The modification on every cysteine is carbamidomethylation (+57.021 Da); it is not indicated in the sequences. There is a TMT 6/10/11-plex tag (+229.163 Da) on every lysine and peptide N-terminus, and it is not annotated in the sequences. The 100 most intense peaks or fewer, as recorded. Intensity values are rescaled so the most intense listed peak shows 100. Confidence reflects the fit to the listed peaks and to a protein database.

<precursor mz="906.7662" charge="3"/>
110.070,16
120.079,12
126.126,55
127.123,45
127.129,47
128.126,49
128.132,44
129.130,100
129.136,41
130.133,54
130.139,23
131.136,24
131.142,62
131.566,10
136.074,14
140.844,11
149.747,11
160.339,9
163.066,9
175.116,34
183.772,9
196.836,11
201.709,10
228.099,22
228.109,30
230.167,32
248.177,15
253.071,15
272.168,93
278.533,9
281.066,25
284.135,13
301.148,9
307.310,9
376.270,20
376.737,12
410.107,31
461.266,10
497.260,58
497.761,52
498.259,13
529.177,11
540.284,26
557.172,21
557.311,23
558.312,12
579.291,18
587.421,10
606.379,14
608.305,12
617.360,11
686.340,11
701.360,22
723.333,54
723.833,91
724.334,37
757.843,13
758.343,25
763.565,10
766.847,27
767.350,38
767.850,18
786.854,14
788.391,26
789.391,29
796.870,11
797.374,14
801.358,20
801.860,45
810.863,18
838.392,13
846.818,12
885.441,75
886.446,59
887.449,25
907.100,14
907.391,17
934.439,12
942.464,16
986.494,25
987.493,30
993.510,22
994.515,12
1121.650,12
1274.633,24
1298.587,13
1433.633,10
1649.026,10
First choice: KCMDYSSDSSITPSGSPWVR [0.99]
Modifications: only the fixed ones
Calculated mass: 2717.3195 Da
Cleavages seen: 10 of 19
Precursor neutral mass: 2717.277 Da
Residues the ladder does not order: C2-D4, Y5-D8, S10-I11, G15-S16, P17-V19
Assigned peaks: [(129.130, "tag reporter"), (723.833, "b8^2+ isotope"), (885.441, "y8"), (131.142, "tag reporter"), (886.446, "y8 isotope"), (497.260, "b4^2+"), (126.126, "tag reporter"), (130.133, "tag reporter"), (723.333, "b8^2+"), (497.761, "b4^2+ isotope"), (128.126, "tag reporter"), (127.129, "tag reporter"), (801.860, "b10-NH3^2+"), (127.123, "tag reporter"), (128.132, "tag reporter"), (129.136, "tag reporter"), (767.350, "b9^2+ isotope"), (724.334, "b8^2+ 2nd isotope"), (175.116, "y1"), (230.167, "tag ion"), (987.493, "y9 isotope"), (766.847, "b9^2+"), (788.391, "y7"), (540.284, "y4-NH3"), (887.449, "y8 2nd isotope"), (758.343, "b9-NH3^2+"), (986.494, "y9"), (131.136, "tag reporter"), (557.311, "y4"), (130.139, "tag reporter"), (701.360, "y6"), (993.510, "b4"), (801.358, "b10-H2O^2+"), (767.850, "b9^2+ 2nd isotope"), (136.074, "immonium Y"), (498.259, "b4^2+ 2nd isotope"), (757.843, "b9-H2O^2+"), (994.515, "b4 isotope"), (558.312, "y4 isotope"), (587.421, "b1")]

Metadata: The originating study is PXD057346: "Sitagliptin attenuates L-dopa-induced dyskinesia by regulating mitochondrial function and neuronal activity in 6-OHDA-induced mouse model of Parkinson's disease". organism=Mus musculus. Sample conditions: run type: fraction series; material: striatum; mixed conditions: vehicle + L-dopa and sitagliptin + L-dopa; fraction: fraction 07. Protease for the digest: trypsin. Which instrument and fragmentation? Orbitrap Exploris 240 and HCD.